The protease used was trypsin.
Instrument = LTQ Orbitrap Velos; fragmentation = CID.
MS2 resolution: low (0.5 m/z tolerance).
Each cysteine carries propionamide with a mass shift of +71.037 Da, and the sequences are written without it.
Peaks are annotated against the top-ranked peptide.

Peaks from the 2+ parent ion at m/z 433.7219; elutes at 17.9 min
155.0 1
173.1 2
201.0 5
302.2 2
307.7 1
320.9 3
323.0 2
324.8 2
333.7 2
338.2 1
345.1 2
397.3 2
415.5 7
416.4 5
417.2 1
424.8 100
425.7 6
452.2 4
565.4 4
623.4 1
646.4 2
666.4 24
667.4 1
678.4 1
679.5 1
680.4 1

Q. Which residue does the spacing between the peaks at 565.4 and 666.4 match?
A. A difference of 101.0 is observed; it matches threonine (T), residue mass 101.0.

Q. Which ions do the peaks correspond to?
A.
mz,ion
424.8,p-H2O^2
666.4,y5
201.0,b2
565.4,y4
452.2,y3
173.1,a2
333.7,y5^2
667.4,y5 M+1
338.2,y2

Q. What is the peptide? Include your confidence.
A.
  AETINYR [firm]

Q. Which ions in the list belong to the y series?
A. y2, y3, y4 and y5.

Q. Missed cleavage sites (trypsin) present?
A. No missed cleavages.

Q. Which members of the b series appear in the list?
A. b2.

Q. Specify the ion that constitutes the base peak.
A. m/z 424.8 is identified as p-H2O^2, representing the whole peptide after loss of water.